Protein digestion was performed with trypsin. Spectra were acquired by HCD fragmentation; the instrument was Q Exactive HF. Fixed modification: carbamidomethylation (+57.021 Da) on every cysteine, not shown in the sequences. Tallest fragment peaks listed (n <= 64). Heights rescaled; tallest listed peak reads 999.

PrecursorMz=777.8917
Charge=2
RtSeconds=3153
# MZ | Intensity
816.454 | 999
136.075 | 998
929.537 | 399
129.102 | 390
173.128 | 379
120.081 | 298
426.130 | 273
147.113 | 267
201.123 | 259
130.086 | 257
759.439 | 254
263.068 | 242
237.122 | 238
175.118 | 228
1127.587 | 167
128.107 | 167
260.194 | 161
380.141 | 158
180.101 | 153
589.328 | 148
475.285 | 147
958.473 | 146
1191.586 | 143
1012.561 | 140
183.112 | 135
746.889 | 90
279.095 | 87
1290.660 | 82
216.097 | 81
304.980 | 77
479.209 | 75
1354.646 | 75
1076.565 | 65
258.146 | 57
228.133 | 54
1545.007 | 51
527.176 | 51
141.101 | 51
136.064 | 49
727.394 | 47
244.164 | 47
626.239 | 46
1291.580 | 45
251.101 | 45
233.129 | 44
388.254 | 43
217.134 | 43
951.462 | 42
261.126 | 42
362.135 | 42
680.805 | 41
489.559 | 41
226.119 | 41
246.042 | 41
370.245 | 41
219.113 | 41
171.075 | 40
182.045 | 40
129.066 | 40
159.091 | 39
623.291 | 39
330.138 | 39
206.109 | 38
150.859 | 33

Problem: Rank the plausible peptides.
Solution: VTYDM[+15.9949]IGGLNSQLK (confidence 99%)

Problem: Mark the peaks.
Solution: 816.454 (y8), 136.075 (imm. Y), 929.537 (y9), 129.102 (y1-H2O), 173.128 (a2), 426.130 (internal YDM[+15.9949]), 147.113 (y1), 201.123 (b2), 130.086 (y1-NH3), 759.439 (y7), 263.068 (internal DM[+15.9949]), 260.194 (y2), 380.141 (internal TYD), 589.328 (y5), 475.285 (y4), 1191.586 (y11), 183.112 (b2-H2O), 279.095 (internal YD), 1290.660 (y12-CH4SO), 216.097 (internal SQ), 479.209 (b4), 1354.646 (y12), 1076.565 (y10), 228.133 (internal LN), 527.176 (internal TYDM[+15.9949]), 626.239 (b5), 251.101 (internal YD-CO), 233.129 (internal M[+15.9949]I-CO), 388.254 (y3), 261.126 (internal M[+15.9949]I), 362.135 (internal TYD-H2O), 370.245 (y3-H2O), 330.138 (internal NSQ)

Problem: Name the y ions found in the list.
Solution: y1, y2, y3, y4, y5, y7, y8, y9, y10, y11 and y12.

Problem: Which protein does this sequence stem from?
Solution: ATPase family gene 2 protein homolog A (Afg2a, Q3UMC0), residues 350 to 363.

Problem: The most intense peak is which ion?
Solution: The peak at m/z 816.454 is assigned to y8, which represents the last 8 residues (GGLNSQLK), charge 1+.

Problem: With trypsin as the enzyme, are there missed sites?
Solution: None present.